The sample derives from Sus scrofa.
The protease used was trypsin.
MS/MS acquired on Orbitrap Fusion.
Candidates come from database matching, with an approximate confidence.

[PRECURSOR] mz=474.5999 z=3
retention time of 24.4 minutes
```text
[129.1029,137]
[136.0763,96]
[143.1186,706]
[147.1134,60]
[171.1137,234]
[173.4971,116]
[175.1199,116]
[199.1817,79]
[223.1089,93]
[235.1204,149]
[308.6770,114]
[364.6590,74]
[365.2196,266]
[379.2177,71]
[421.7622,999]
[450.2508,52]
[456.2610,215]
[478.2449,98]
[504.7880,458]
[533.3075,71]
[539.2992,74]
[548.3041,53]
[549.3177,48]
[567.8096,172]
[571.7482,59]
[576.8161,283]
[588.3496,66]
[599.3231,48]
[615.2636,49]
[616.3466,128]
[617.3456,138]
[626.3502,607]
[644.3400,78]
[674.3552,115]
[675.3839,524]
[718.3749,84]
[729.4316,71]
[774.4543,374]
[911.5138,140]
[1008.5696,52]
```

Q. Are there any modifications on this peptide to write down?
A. No modifications to list.

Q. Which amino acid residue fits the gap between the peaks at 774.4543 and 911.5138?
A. Gap: 137.0595 | Match: histidine (H) | Residue mass: 137.0589

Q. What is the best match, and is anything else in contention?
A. AVVGSPHVSTAAAVR (secure, 99%)

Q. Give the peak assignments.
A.
143.1186: a2
171.1137: b2
175.1199: y1
235.1204: int PH
379.2177: y8-NH3 2+
456.2610: y9 2+
504.7880: y10 2+
539.2992: y11-H2O 2+
548.3041: y11 2+
567.8096: y12-H2O 2+
576.8161: y12 2+
588.3496: y6
617.3456: y13-H2O 2+
626.3502: y13 2+
675.3839: y7
774.4543: y8
911.5138: y9
1008.5696: y10